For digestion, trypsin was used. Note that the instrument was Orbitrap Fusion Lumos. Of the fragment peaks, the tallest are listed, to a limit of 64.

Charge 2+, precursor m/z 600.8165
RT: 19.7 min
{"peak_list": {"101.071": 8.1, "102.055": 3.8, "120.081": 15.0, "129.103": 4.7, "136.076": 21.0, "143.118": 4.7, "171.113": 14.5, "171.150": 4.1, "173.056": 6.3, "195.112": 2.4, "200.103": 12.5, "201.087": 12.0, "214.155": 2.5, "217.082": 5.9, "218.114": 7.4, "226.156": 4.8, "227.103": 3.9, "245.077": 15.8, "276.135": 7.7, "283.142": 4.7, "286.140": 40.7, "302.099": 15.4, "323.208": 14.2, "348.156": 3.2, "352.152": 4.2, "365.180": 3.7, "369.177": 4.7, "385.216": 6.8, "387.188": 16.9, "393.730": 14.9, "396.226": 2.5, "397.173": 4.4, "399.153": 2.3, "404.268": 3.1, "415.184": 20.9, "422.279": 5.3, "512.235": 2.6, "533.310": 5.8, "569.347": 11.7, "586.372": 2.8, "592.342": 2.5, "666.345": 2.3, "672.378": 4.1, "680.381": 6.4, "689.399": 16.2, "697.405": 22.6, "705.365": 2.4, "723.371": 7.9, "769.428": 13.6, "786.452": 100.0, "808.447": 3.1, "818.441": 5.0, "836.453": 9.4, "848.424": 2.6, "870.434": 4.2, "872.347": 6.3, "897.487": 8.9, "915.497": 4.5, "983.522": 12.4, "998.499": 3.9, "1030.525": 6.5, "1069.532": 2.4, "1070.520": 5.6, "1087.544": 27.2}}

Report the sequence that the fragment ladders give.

The precursor is at m/z 600.8165, its charge is 2+, and its neutral mass is 1199.618 Da.

y series read C-terminus first; origin at water plus a proton (19.018):
y2 218.114: +199.096 = perhaps A + Q (order unknown)
y3 365.180: +147.066 = F
y5 592.342: +227.162 = perhaps K + V (order unknown)
y6 689.399: +97.057 = P
y7 786.452: +97.053 = P
y8 915.497: +129.045 = E
y9 1030.525: +115.028 = D
y10 1087.544: +57.019 = G
MH+ minus the last y ion: 113.08 = L/I

b ladder, starting at 1.007 for a proton, read from the N-terminus:
b2 171.113: +170.106 = perhaps A + V, or G + L/I (order unknown)
b3 286.140: +115.027 = D
b4 415.184: +129.044 = E
b5 512.235: +97.051 = P
b ion 836.453: +324.218 = a gap, not read here
b ion 983.522: +147.069 = F
From the final b ion to the full peptide (MH+, water subtracted): 199.09 = perhaps A + Q (order unknown)

Combined: LGDEPP<gap 227.162>F<gap 199.096>. These steps give only the mass of each gap. Each L may be isoleucine.

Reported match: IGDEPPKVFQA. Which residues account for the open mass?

Gap 227.162 -> KV (227.163)
Gap 199.096 -> QA (199.096)
The whole peptide comes to 1199.619 Da, against 1199.618 measured.

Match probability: 0.99
Peaks accounted for: 786.452: y7 | 286.140: b3 | 1087.544: y10 | 697.405: PPKVFQ internal | 415.184: b4 | 387.188: a4 | 689.399: y6 | 245.077: DE internal | 302.099: GDE internal | 120.081: Imm-F | 393.730: y7^2 | 171.113: b2 | 323.208: PPK internal | 769.428: y7-NH3 | 200.103: y2-H2O | 983.522: b9 | 201.087: y2-NH3 | 569.347: PPKVF internal | 836.453: b8 | 897.487: y8-H2O | 101.071: Imm-Q | 276.135: FQ internal | 218.114: y2 | 385.216: y7-NH3^2 | 1030.525: y9 | 173.056: GD internal | 217.082: DE-CO internal | 1070.520: y10-NH3 | 422.279: PPKV internal | 818.441: b8-H2O | 226.156: PK internal | 143.118: a2 | 915.497: y8 | 397.173: b4-H2O | 672.378: y6-NH3 | 227.103: EP internal | 102.055: Imm-E | 365.180: y3 | 348.156: y3-NH3 | 512.235: b5 | 592.342: y5 | 1069.532: y10-H2O | 195.112: PP internal | 399.153: GDEP internal